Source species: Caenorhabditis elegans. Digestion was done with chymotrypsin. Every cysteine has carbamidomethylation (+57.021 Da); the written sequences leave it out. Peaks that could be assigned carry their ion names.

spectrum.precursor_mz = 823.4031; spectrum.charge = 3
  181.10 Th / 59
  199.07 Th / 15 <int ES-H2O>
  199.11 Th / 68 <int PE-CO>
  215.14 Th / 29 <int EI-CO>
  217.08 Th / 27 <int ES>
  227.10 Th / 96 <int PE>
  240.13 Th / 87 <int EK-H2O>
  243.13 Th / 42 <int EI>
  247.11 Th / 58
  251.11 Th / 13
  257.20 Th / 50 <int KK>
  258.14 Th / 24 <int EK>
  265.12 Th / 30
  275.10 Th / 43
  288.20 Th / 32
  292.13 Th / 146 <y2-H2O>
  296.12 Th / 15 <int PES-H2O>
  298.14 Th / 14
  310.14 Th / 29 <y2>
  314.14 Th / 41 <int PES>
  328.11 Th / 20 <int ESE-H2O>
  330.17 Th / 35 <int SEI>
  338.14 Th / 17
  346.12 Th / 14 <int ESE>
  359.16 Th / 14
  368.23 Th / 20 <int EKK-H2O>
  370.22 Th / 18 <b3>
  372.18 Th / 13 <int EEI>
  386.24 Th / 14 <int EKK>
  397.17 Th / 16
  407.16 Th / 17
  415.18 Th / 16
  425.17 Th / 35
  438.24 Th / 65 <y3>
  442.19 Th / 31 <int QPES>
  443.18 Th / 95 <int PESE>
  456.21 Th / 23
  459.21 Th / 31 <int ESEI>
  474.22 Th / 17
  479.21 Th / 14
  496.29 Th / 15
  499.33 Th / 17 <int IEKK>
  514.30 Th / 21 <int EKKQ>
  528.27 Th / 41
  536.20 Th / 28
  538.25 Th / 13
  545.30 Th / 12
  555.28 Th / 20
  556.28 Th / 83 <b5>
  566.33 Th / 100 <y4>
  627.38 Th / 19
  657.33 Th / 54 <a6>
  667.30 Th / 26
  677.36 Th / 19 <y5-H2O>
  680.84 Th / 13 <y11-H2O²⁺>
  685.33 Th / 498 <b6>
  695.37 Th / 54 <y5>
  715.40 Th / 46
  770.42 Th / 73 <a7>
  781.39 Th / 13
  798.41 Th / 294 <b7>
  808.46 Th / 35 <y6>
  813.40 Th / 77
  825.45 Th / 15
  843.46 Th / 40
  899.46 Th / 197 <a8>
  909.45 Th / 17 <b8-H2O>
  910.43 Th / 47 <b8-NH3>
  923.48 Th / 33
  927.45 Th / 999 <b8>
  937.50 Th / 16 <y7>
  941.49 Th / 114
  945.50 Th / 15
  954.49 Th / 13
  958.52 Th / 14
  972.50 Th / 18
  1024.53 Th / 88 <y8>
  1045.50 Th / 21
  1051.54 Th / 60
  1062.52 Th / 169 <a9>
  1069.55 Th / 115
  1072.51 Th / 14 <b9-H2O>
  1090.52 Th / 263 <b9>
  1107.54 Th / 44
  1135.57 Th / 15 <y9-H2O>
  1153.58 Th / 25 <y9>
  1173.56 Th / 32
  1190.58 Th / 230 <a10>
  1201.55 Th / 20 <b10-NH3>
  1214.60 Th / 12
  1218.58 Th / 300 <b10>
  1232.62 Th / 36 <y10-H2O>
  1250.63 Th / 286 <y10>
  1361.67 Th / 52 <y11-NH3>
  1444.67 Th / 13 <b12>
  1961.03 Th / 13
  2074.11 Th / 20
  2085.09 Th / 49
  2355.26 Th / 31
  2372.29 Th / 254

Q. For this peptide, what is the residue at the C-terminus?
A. Tyrosine [Y].

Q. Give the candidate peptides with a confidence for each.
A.
1) RVNGEEIEYQPESEIEKKQY | firm

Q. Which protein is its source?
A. Vitellogenin-6 (vit-6, P18948), residues 1418 to 1437.